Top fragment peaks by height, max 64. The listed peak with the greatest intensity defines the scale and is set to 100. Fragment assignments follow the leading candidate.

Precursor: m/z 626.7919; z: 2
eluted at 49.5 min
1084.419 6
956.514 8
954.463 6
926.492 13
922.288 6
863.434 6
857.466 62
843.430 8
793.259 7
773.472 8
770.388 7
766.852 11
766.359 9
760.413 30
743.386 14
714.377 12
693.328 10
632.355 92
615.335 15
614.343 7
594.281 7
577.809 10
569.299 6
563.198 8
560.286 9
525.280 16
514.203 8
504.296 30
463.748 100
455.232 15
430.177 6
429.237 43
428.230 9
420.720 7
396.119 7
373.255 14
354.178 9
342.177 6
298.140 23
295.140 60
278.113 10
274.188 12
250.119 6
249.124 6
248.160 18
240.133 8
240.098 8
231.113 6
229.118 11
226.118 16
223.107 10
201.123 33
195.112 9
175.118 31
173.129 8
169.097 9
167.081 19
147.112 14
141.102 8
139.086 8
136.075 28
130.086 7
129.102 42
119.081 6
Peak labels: 175.12: y1 +R, 274.19: y2 +V, 373.26: y3 +V, 504.30: y4 +M, 632.36: y5 +Q, 760.41: y6 +Q, 857.47: y7 +P, 429.24: y7++, 229.12: b2 +DL, 396.12: b3 +S(ph), 615.34: y5-NH3, 743.39: y6-NH3, 420.72: y7-NH3++, 926.49: y8-H3PO4, 463.75: y8-H3PO4++, 298.14: b3-H3PO4, 201.12: a2, 577.81: prec-H3PO4++, 226.12: PQ internal, 354.18: PQQ internal
Candidate: DLS(ph)PQQMVVR
Estimated probability: 0.99
Modified residues: phosphorylation on S3
Elemental formula: C49H86N15O19PS
Calculated mass: 1251.5683 Da
Precursor mass error: +0.8 ppm
Explained intensity: 54%
Source protein: Histidine--tRNA ligase, mitochondrial (Hars2, Q99KK9)
Protein positions: 64-73
Taxon: Mus musculus
Neutral mass: 1251.569 Da
Order not shown by the fragments: D1-L2

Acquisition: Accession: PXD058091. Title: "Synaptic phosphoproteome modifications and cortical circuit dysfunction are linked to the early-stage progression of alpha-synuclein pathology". Source species: Mus musculus. Cleavage enzyme: trypsin. The instrument was Orbitrap Fusion Lumos, and the fragmentation method was HCD.